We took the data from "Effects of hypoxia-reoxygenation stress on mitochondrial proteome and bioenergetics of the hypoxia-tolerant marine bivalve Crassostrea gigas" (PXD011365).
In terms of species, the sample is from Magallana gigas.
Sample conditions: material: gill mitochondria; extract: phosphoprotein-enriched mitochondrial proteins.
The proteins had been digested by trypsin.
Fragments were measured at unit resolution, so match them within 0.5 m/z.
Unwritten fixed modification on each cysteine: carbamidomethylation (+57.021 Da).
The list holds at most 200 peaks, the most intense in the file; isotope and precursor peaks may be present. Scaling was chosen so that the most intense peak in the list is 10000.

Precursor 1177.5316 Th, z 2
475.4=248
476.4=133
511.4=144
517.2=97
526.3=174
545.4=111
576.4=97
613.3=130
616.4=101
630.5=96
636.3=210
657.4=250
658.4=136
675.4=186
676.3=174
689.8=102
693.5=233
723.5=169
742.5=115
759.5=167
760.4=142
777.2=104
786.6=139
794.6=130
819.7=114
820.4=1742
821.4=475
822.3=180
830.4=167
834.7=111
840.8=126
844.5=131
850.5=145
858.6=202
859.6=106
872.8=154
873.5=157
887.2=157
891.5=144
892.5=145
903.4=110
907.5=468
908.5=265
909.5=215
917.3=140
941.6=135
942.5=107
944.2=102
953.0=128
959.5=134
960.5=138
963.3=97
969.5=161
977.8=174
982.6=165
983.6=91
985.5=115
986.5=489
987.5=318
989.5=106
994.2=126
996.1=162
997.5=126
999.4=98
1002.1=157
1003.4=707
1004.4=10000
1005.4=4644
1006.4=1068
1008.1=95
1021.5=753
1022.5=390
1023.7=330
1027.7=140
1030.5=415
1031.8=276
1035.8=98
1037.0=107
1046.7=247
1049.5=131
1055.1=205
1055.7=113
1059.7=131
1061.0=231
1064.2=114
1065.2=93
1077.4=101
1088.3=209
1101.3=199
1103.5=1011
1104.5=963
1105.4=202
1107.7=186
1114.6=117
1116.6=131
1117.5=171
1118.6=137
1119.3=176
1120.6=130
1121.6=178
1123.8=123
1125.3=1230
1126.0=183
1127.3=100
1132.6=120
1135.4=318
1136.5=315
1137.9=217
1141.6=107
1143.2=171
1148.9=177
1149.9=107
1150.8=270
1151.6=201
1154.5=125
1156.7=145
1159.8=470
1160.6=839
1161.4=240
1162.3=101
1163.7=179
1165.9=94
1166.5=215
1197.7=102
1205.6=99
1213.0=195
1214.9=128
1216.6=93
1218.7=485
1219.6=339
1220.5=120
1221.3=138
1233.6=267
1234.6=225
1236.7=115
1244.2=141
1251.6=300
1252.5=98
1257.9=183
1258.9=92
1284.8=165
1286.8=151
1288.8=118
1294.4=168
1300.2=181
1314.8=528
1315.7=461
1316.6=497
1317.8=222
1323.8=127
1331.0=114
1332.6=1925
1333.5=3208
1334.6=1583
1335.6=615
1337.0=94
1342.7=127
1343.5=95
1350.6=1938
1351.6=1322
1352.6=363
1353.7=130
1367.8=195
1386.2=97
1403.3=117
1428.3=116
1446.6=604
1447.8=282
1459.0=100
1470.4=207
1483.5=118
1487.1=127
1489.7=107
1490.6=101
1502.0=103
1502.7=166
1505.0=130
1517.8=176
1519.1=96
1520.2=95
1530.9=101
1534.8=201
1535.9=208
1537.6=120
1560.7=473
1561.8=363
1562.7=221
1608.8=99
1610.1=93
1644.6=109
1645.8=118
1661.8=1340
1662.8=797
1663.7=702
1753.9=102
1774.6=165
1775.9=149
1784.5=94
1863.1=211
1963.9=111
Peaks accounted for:
636.3: y4
820.4: y6 +PS
907.5: y7 +S
1004.4: y8 +P
1103.5: y9 +V
1333.5: y11 +DD
1446.6: y12 +I
1560.7: y13 +N
1661.8: y14 +T
693.5: b6
1021.5: b9 +TNI
1136.5: b10 +D
1251.6: b11 +D
1350.6: b12 +V
1534.8: b14 +PS
1316.6: y11-NH3
1003.4: b9-H2O
1233.6: b11-H2O
1332.6: b12-H2O
821.4: y6 13C
1005.4: y8 13C
1022.5: b9 13C
1252.5: b11 13C
1317.8: y11-NH3 13C
1334.6: y11 13C
1351.6: b12 13C
1535.9: b14 13C
1561.8: y13 13C
1662.8: y14 13C
Match: EYVTSITNIDDVPSPSCWDR (prob. 99%)
Modifications: only the fixed ones
Monoisotopic mass: 2353.0532 Da
Precursor error: -2.0 ppm
Source protein: Monocarboxylate transporter 9 (CGI_10018850, K1R2K5)
Precursor neutral mass: 2353.049 Da
Stretches of unproven order: E1-I6, P15-S16, C17-R20